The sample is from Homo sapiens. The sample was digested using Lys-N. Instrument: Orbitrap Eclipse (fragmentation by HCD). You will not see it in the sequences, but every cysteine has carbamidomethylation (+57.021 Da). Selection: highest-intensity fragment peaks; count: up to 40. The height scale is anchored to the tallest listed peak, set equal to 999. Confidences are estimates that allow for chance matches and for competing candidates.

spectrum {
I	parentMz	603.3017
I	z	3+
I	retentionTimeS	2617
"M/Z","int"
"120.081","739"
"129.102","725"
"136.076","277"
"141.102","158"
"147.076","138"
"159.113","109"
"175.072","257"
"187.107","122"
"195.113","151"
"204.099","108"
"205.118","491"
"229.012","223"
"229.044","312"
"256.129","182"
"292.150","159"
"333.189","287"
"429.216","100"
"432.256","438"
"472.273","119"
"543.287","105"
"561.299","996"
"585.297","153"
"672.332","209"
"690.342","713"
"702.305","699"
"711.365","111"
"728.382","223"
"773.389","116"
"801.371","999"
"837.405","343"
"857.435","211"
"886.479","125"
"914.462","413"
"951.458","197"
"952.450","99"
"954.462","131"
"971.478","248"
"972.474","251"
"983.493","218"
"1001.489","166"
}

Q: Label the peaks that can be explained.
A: 120.081 is imm. F, 333.189 is y3, 429.216 is b7++, 432.256 is y4, 472.273 is b4, 543.287 is y5-H2O, 561.299 is y5, 672.332 is y6-H2O, 690.342 is y6, 711.365 is b6-NH3, 728.382 is b6, 837.405 is y7, 857.435 is b7, 951.458 is y8, 954.462 is b8-NH3, 971.478 is b8, 972.474 is b8 M+1

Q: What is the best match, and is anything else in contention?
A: KTLEQQENFEEVARS
P(correct): 90%
Other contenders: nothing close

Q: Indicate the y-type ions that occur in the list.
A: y3, y4, y5, y6, y7 and y8.

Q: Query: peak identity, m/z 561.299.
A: The signal at m/z 561.299 is annotated y5: the last 5 residues (EVARS), charge 1+.

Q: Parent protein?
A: Ankyrin-3 (ANK3, Q12955), residues 1340 to 1354.

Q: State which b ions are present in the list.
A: b4, b6, b7 and b8.